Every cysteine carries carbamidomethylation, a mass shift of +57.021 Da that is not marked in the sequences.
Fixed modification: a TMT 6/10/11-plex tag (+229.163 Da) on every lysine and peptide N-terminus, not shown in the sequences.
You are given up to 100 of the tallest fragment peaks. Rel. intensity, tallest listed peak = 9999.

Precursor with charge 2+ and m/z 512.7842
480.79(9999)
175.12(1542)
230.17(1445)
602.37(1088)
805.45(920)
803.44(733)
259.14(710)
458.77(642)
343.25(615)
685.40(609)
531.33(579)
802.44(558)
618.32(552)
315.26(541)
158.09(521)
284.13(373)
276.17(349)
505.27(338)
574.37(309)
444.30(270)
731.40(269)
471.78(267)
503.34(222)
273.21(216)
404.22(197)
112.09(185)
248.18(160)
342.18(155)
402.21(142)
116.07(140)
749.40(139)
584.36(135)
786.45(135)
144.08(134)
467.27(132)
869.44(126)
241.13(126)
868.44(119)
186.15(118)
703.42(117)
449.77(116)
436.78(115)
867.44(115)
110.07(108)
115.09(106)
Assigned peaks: 112.09 is imm(R-NH3); 158.09 is y1-NH3; 175.12 is y1; 230.17 is whole tag; 259.14 is y2-NH3; 276.17 is y2; 315.26 is a1; 343.25 is b1; 444.30 is b2; 480.79 is precursor-CH4SO^2; 503.34 is a3; 531.33 is b3; 574.37 is a4; 584.36 is b4-H2O; 602.37 is b4; 618.32 is y6-CH4SO; 685.40 is b5-CH4SO; 731.40 is b5-H2O; 749.40 is b5; 786.45 is b6-CH4SO
Proposed peptide: LTSAM(ox)TR
Certainty: 99%
Formula: C39[13C]4H78N11[15N]O14S | Theoretical neutral mass: 1023.5586 Da | Mass error: -4.6 ppm | Measured neutral mass: 1023.554 Da

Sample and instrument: The biological material was derived from Mus musculus. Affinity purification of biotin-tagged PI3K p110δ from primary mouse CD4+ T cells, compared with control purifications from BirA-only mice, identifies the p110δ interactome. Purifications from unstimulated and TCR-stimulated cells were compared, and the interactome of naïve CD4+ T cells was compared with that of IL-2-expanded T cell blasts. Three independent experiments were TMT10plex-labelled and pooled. Protease: trypsin. The fragmentation method was HCD, and the measurements were made on Q Exactive Plus.